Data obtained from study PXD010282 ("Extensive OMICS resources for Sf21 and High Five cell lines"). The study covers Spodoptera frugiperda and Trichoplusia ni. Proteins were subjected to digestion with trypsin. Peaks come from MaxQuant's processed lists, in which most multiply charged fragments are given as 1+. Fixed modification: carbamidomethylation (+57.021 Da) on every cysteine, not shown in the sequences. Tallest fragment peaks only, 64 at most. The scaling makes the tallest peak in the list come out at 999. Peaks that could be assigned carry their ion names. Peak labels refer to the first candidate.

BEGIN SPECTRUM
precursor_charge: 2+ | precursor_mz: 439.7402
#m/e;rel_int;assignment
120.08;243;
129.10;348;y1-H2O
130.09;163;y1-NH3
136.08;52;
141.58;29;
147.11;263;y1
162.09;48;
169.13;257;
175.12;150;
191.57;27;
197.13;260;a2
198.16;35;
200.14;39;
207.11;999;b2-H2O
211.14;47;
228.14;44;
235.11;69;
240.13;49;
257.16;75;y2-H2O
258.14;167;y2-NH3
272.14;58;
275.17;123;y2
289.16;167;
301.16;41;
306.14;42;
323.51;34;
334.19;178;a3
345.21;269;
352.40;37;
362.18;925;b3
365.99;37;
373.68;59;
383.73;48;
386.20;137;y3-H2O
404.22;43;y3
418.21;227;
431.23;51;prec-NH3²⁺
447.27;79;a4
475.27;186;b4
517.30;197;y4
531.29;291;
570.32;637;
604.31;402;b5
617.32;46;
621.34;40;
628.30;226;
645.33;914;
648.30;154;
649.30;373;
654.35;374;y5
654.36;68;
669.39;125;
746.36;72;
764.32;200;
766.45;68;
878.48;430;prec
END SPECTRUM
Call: (pyro)-QIHLEQK
Estimated confidence: 99%
Lower-ranked matches: none close
Modifications: cyclisation to pyroglutamate on the N-terminus
Theoretical neutral mass: 877.4658 Da
Intensity explained: 50%
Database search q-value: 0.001
Stretches of unproven order: Q1-I2